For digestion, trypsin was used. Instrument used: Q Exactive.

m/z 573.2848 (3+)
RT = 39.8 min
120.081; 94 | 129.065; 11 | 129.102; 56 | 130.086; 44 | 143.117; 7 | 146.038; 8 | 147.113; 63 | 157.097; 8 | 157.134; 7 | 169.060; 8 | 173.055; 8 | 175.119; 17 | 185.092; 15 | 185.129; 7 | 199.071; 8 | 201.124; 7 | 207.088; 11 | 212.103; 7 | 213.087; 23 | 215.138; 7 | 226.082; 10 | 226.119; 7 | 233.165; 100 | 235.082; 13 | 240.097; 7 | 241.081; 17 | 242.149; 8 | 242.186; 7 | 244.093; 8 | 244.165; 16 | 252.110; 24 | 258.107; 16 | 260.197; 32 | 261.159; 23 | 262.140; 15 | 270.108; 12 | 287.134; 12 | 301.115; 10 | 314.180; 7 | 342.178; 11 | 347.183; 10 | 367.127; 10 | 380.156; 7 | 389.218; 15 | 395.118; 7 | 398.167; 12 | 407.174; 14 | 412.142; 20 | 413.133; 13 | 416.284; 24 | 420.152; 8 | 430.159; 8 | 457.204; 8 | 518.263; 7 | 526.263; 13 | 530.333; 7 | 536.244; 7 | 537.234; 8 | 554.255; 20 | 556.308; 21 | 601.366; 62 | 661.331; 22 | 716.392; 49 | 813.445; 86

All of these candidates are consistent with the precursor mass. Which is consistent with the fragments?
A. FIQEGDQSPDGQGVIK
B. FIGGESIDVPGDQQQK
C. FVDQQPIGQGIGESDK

A, i.e. FIQEGDQSPDGQGVIK.

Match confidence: very high, 99%
Annotated peaks:
120.08 F immonium
129.10 y1-H2O
130.09 y1-NH3
147.11 y1
157.10 internal GV
173.06 internal GD
185.09 internal SP
213.09 internal PD
233.17 a2
240.10 internal QE-H2O
242.15 internal IQ
242.19 y2-H2O
244.09 internal DQ
258.11 internal QE
260.20 y2
261.16 b2
270.11 internal PDG
301.12 internal GDQ
342.18 internal GQGV
389.22 b3
398.17 internal PDGQ
416.28 y4
430.16 internal QEGD
518.26 b4
554.26 internal PDGQGV
601.37 y6
716.39 y7
813.45 y8